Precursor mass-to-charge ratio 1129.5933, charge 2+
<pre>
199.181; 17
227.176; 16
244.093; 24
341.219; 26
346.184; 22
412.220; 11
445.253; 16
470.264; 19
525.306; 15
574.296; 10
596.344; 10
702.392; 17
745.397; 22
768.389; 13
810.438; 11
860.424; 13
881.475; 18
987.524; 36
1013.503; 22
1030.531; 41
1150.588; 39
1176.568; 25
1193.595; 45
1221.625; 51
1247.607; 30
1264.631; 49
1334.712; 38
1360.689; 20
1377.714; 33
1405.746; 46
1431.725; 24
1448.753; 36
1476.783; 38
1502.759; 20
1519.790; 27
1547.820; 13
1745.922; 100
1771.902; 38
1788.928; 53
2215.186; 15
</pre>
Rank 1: IINEPTAAALAYGLDK[+43.0058]EVGNR (prob. 0.85)
Molecular formula: C98H160N28O33; Theoretical neutral mass: 2257.1703 Da; Share of listed intensity explained: 63%; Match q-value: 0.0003
Peaks accounted for:
ion	m/z
y17	1788.928
y11	1264.631
y10	1193.595
y9	1030.531
y17-NH3	1771.902
y13	1448.753
y12	1377.714
y11-NH3	1247.607
y14	1519.790
b3	341.219
y10-NH3	1176.568
internal NE	244.093
y13-NH3	1431.725
y9-NH3	1013.503
y3	346.184
y6	745.397
y12-NH3	1360.689
y14-NH3	1502.759
b4	470.264
b9	881.475
a2	199.181
y4	445.253
b2	227.176
internal PTAAAL	525.306
y7	860.424
internal PTAAA	412.220
b8	810.438
y5	574.296

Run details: Derived from Enterobacter cloacae. The proteins underwent trypsin digestion. The mass spectrometer used for acquisition was Q Exactive Plus. Peaks come from MaxQuant's processed lists, in which most multiply charged fragments are given as 1+.